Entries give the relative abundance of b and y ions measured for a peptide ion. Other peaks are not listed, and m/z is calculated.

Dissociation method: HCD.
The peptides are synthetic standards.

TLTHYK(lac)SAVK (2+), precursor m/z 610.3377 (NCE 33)
• 1118.620 | 2 y9
• 1073.563 | 15 b9
• 1005.536 | 76 y8
• 974.494 | 25 b8
• 904.489 | 59 y7
• 903.457 | 14 b7
• 816.425 | 17 b6
• 767.430 | 100 y6
• 616.309 | 14 b5
• 604.366 | 38 y5
• 559.814 | 16 y9^2
• 503.272 | 84 y8^2
• 487.751 | 2 b8^2
• 453.246 | 45 b4
• 452.748 | 74 y7^2
• 452.232 | 7 b7^2
• 408.716 | 3 b6^2
• 404.250 | 22 y4
• 317.218 | 7 y3
• 316.187 | 7 b3
• 246.181 | 21 y2
• 215.139 | 51 b2
• 147.113 | 56 y1

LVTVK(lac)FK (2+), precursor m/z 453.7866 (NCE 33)
• 793.482 | 17 y6
• 694.413 | 100 y5
• 593.366 | 17 y4
• 494.297 | 65 y3
• 314.207 | 4 b3
• 294.181 | 32 y2
• 213.160 | 25 b2
• 147.113 | 20 y1

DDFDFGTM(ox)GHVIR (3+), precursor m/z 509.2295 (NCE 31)
• 1148.552 | 3 y10
• 1033.525 | 4 y9
• 886.456 | 18 y8
• 829.435 | 6 y7
• 728.387 | 23 y6
• 697.246 | 1 b6
• 648.314 | 6 y11^2
• 640.225 | 3 b5
• 581.352 | 53 y5
• 574.779 | 25 y10^2
• 524.330 | 9 y4
• 517.266 | 42 y9^2
• 443.732 | 48 y8^2
• 415.221 | 21 y7^2
• 387.271 | 22 y3
• 378.130 | 9 b3
• 364.697 | 20 y6^2
• 291.180 | 7 y5^2
• 288.203 | 27 y2
• 262.669 | 1 y4^2
• 231.061 | 62 b2
• 175.119 | 100 y1

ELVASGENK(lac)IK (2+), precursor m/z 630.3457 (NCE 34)
• 1017.557 | 39 y9
• 918.489 | 100 y8
• 847.452 | 91 y7
• 760.420 | 74 y6
• 703.398 | 6 y5
• 574.356 | 19 y4
• 500.271 | 3 b5
• 460.313 | 10 y3
• 424.230 | 1 y7^2
• 342.202 | 14 b3
• 260.197 | 9 y2
• 243.134 | 88 b2
• 147.113 | 15 y1

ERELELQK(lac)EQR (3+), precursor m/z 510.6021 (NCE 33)
• 898.463 | 15 b7
• 873.479 | 7 y6
• 770.404 | 26 b6
• 760.395 | 32 y5
• 657.320 | 100 b5
• 632.336 | 79 y4
• 614.314 | 2 b9^2
• 549.793 | 2 b8^2
• 528.278 | 23 b4
• 437.243 | 1 y6^2
• 432.220 | 37 y3
• 415.194 | 17 b3
• 380.701 | 2 y5^2
• 329.164 | 2 b5^2
• 316.672 | 6 y4^2
• 303.178 | 30 y2
• 286.151 | 8 b2
• 175.119 | 31 y1

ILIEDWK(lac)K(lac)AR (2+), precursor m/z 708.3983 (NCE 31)
• 1302.705 | 10 y9
• 1189.621 | 73 y8
• 1170.641 | 1 b8
• 1076.537 | 81 y7
• 970.524 | 1 b7
• 947.495 | 53 y6
• 832.468 | 34 y5
• 770.408 | 2 b6
• 651.856 | 1 y9^2
• 646.388 | 23 y4
• 621.342 | 1 b9^2
• 595.314 | 5 y8^2
• 584.329 | 2 b5
• 538.772 | 1 y7^2
• 474.251 | 1 y6^2
• 469.302 | 1 b4
• 446.272 | 23 y3
• 416.737 | 2 y5^2
• 340.259 | 7 b3
• 246.156 | 17 y2
• 227.175 | 100 b2
• 175.119 | 21 y1

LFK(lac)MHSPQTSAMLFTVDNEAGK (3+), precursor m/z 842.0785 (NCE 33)
• 1544.760 | 5 b13
• 1483.710 | 2 y14
• 1431.676 | 24 b12
• 1382.662 | 4 y13
• 1300.635 | 28 b11
• 1295.630 | 8 y12
• 1229.598 | 4 b10
• 1224.593 | 22 y11
• 1142.566 | 5 b9
• 1125.532 | 4 b19^2
• 1093.552 | 36 y10
• 1041.519 | 14 b8
• 980.468 | 100 y9
• 833.400 | 79 y8
• 816.407 | 28 b6
• 732.352 | 48 y7
• 729.375 | 12 b5
• 716.342 | 3 b12^2
• 650.821 | 18 b11^2
• 633.284 | 42 y6
• 615.303 | 3 b10^2
• 571.787 | 7 b9^2
• 521.263 | 6 b8^2
• 518.257 | 33 y5
• 461.276 | 12 b3
• 404.214 | 9 y4
• 275.171 | 24 y3
• 261.160 | 14 b2
• 204.134 | 15 y2
• 147.113 | 9 y1

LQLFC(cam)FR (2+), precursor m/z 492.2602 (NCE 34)
• 870.429 | 13 y6
• 742.370 | 100 y5
• 629.286 | 43 y4
• 482.218 | 15 y3
• 355.234 | 3 b3
• 322.187 | 7 y2
• 315.147 | 3 y4^2
• 242.150 | 28 b2
• 175.119 | 15 y1

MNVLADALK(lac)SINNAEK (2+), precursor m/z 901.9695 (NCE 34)
• 1557.848 | 2 y14
• 1458.780 | 17 y13
• 1345.696 | 35 y12
• 1274.659 | 27 y11
• 1159.632 | 18 y10
• 1088.595 | 17 y9
• 1028.544 | 3 b9
• 975.511 | 32 y8
• 828.428 | 1 b8
• 775.394 | 45 y7
• 715.344 | 4 b7
• 688.362 | 13 y6
• 644.307 | 3 b6
• 575.278 | 26 y5
• 529.280 | 5 b5
• 461.235 | 13 y4
• 458.243 | 6 b4
• 347.193 | 6 y3
• 345.159 | 58 b3
• 276.155 | 5 y2
• 246.091 | 100 b2
• 147.113 | 6 y1

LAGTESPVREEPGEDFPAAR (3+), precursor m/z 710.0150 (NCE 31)
• 1323.654 | 2 b13
• 1217.543 | 14 y11
• 1169.580 | 8 b11
• 1088.501 | 5 y10
• 1040.537 | 1 b10
• 1007.977 | 18 y19^2
• 972.458 | 100 y18^2
• 959.458 | 28 y9
• 943.948 | 14 y17^2
• 906.426 | 3 b17^2
• 893.424 | 38 y16^2
• 862.405 | 6 y8
• 828.902 | 33 y15^2
• 805.384 | 6 y7
• 785.386 | 36 y14^2
• 784.365 | 6 b15^2
• 676.341 | 11 y6
• 662.331 | 1 b13^2
• 656.325 | 2 b7
• 609.275 | 5 y11^2
• 561.314 | 37 y5
• 559.272 | 2 b6
• 480.233 | 21 y9^2
• 456.251 | 1 b9^2
• 414.246 | 28 y4
• 403.196 | 54 y7^2
• 343.198 | 5 b4
• 317.193 | 3 y3
• 281.161 | 3 y5^2
• 246.156 | 7 y2
• 242.150 | 18 b3
• 207.627 | 7 y4^2
• 185.128 | 56 b2
• 175.119 | 34 y1

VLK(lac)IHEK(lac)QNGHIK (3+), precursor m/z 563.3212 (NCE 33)
• 1162.596 | 30 y9
• 1025.537 | 25 y8
• 896.495 | 20 y7
• 794.944 | 88 y12^2
• 738.402 | 100 y11^2
• 696.379 | 7 y6
• 638.344 | 36 y10^2
• 581.802 | 71 y9^2
• 568.320 | 11 y5
• 413.276 | 15 b3
• 260.197 | 14 y2
• 213.160 | 19 b2
• 147.113 | 15 y1

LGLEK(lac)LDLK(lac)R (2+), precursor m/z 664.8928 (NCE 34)
• 1215.694 | 31 y9
• 1158.673 | 10 y8
• 1045.589 | 64 y7
• 916.546 | 82 y6
• 841.467 | 2 b7
• 716.430 | 100 y5
• 613.356 | 7 b5
• 603.346 | 69 y4
• 579.840 | 3 y8^2
• 523.298 | 4 y7^2
• 488.319 | 37 y3
• 458.777 | 6 y6^2
• 413.239 | 8 b4
• 375.235 | 14 y2
• 284.197 | 12 b3
• 175.119 | 32 y1
• 171.113 | 16 b2

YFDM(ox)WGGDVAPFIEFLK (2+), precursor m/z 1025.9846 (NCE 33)
• 1478.768 | 19 y13
• 1402.577 | 1 b12
• 1292.688 | 55 y12
• 1235.667 | 22 y11
• 1178.646 | 8 y10
• 1158.456 | 5 b10
• 1087.419 | 2 b9
• 1063.619 | 17 y9
• 988.351 | 4 b8
• 964.550 | 40 y8
• 944.453 | 1 y16^2
• 893.513 | 100 y7
• 816.302 | 1 b6
• 796.460 | 5 y6
• 759.281 | 5 b5
• 649.392 | 21 y5
• 573.201 | 17 b4
• 536.308 | 36 y4
• 426.166 | 80 b3
• 407.265 | 28 y3
• 311.139 | 18 b2
• 260.197 | 16 y2
• 147.113 | 17 y1

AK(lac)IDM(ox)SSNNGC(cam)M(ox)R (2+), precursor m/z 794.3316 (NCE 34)
• 647.307 | 2 b5
• 539.206 | 3 y4
• 500.271 | 4 b4
• 385.245 | 12 b3
• 322.154 | 3 y2
• 272.160 | 100 b2
• 175.119 | 6 y1